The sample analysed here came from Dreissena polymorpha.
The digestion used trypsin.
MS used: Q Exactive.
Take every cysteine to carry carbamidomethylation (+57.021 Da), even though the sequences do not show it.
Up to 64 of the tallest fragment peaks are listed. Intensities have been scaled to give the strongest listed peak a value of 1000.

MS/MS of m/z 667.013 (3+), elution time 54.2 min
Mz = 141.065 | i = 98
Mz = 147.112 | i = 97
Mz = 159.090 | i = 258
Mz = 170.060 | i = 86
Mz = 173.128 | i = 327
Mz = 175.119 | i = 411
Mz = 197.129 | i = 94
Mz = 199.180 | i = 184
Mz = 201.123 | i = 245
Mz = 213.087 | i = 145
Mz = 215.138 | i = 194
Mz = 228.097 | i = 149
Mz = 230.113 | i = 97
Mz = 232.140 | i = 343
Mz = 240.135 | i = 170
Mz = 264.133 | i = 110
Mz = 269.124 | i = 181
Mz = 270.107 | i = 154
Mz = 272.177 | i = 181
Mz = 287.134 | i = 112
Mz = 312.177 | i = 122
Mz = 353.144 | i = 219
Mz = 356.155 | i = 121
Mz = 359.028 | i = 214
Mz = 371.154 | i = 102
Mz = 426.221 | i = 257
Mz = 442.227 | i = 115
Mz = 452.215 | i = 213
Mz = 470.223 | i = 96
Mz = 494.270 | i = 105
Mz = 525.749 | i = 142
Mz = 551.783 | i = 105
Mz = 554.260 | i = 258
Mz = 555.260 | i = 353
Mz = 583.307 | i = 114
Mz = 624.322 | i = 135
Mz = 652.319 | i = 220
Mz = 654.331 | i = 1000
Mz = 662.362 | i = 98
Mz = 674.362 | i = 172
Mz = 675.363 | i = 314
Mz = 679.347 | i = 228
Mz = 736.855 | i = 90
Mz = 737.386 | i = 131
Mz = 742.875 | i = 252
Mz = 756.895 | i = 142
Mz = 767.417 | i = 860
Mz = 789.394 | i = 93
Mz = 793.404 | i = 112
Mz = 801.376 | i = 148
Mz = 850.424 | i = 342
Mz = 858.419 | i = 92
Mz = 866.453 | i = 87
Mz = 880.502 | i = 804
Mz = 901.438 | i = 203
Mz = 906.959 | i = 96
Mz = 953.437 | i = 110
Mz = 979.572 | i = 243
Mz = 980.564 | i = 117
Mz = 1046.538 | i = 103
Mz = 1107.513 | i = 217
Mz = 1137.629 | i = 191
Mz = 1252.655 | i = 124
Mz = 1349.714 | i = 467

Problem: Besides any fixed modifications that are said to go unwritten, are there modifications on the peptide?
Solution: The answer is no.

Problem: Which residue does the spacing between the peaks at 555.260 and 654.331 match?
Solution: The spacing comes out at 99.071. That corresponds to valine (V), residue mass 99.068.

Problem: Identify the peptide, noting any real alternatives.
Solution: LSGTQYPDGTVLIVENHR [almost certain, 99%]

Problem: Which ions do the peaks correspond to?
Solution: 175.119 (y1), 312.177 (y2), 426.221 (y3), 555.260 (y4), 654.331 (y5), 767.417 (y6), 880.502 (y7), 979.572 (y8), 1137.629 (y10), 1252.655 (y11), 1349.714 (y12), 675.363 (y12++), 756.895 (y13++), 201.123 (b2), 240.135 (b3-H2O), 470.223 (b5-NH3), 173.128 (a2), 213.087 (internal PD), 230.113 (internal TQ), 269.124 (internal GTQ-H2O), 270.107 (internal PDG), 287.134 (internal GTQ), 371.154 (internal PDGT), 583.307 (internal PDGTVL)

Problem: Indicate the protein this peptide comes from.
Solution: Metalloendopeptidase (DPMN_149958, A0A9D4FCS7), residues 1113 to 1130.